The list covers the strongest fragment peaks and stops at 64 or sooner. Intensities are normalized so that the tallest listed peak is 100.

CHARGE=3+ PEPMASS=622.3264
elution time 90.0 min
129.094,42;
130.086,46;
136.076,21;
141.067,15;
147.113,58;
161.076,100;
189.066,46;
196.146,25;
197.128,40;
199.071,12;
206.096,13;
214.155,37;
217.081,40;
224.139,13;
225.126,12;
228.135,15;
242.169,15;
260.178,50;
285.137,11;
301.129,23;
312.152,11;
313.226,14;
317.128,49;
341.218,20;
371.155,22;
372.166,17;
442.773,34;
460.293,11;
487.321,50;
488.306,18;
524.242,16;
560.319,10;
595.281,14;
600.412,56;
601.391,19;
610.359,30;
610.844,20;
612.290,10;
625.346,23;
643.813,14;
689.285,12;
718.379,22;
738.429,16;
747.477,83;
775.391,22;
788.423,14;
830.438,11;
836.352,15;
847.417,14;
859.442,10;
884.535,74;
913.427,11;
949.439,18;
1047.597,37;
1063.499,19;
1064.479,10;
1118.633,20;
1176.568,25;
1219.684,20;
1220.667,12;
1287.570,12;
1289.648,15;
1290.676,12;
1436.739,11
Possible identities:
- GMQLSETAYHFLGGLIK | 0.99
PTMs: none
Molecular formula: C85H133N21O24S
Precursor mass error: +1.1 ppm
Intensity explained: 54%
Cleavages seen: 11 of 16
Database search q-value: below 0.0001
Precursor neutral mass: 1863.957 Da
Residues whose order the peaks leave open: G1-M2, S5-E6, G13-I16
Ions assigned:
- 130.09: y1-NH3
- 136.08: Imm-Y
- 147.11: y1
- 161.08: a2
- 189.07: b2
- 199.07: internal SE-H2O
- 217.08: internal SE
- 228.14: internal LGG
- 285.14: internal HF
- 301.13: internal YH
- 317.13: b3
- 341.22: internal LGGL
- 372.17: internal AYH
- 442.77: y8²⁺
- 487.32: y5
- 600.41: y6
- 718.38: y13²⁺
- 747.48: y7
- 830.44: y15-NH3²⁺
- 884.54: y8
- 1047.60: y9
- 1118.63: y10
- 1219.68: y11

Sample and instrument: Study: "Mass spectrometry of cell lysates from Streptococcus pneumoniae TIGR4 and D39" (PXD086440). Species listed for the study: Streptococcus pneumoniae TIGR4 and Streptococcus pneumoniae D39. Conditions of this sample: strain: D39; genotype: wild type; material: cell lysate; extract: size-exclusion fractions 4-5, >10 kDa, SDS-PAGE band. Cleaved with trypsin. Instrument | Q Exactive HF.